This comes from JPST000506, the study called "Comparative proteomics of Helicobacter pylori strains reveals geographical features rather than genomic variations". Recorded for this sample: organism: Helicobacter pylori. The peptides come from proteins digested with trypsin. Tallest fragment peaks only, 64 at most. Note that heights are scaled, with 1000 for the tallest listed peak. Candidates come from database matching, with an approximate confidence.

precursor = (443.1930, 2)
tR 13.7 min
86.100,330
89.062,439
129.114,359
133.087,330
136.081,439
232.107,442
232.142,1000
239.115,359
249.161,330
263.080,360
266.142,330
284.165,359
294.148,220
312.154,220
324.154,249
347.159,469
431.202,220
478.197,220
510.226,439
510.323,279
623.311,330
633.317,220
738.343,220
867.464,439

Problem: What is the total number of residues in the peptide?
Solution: 7 amino acid residues.

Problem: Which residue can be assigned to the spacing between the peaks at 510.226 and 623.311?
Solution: The spacing comes out at 113.085. That corresponds to leucine or isoleucine (L/I), residue mass 113.084.

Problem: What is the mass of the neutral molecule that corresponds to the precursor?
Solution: The m/z less the proton mass (1.00728), all multiplied by 2, is 884.371 Da.

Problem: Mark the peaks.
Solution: 232.142 y2, 510.226 y4, 623.311 y5, 738.343 y6, 312.154 b3-CH4SO, 129.114 imm(R)

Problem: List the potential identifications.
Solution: M(ox)DLYDGR
ID confidence: 99%